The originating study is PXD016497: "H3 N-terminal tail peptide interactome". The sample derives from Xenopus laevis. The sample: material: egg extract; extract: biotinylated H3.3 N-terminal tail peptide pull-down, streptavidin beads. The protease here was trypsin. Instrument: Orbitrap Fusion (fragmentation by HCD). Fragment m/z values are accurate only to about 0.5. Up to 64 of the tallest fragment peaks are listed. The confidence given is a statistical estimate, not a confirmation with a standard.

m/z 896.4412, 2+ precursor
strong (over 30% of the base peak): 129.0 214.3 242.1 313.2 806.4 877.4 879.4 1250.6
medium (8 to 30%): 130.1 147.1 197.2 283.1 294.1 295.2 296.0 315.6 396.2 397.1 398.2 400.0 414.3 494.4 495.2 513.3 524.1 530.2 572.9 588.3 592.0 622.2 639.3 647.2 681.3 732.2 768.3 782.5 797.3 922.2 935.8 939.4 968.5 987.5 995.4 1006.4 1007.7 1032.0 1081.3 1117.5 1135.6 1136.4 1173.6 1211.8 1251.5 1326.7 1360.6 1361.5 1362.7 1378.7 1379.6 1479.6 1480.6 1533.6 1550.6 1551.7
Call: QLATQDEEAPSQSLFK (confidence 99%)
PTMs: none
Molecular formula: C77H122N20O29
Precursor mass error: -0.5 ppm
Explained intensity: 60%
Organism: Xenopus laevis
Peak labels:
| m/z | ion |
|---|---|
| 129.0 | y(1)-18 |
| 147.1 | y(1) |
| 214.3 | a(2) |
| 242.1 | b(2) |
| 294.1 | y(2) |
| 295.2 | b(3)-18 |
| 313.2 | b(3) |
| 396.2 | b(4)-18 |
| 397.1 | b(4)-17 |
| 414.3 | b(4) |
| 494.4 | y(4) |
| 622.2 | y(5) |
| 639.3 | b(6)-18 |
| 768.3 | b(7)-18 |
| 806.4 | y(7) |
| 877.4 | y(8) |
| 968.5 | b(9)-18 |
| 1006.4 | y(9) |
| 1135.6 | y(10) |
| 1136.4 | y(10) iso1 |
| 1250.6 | y(11) |
| 1251.5 | y(11) iso1 |
| 1360.6 | y(12)-18 |
| 1378.7 | y(12) |
| 1379.6 | y(12) iso1 |
| 1479.6 | y(13) |
| 1480.6 | b(14)-18 |
| 1550.6 | y(14) |
| 1551.7 | y(14) iso1 |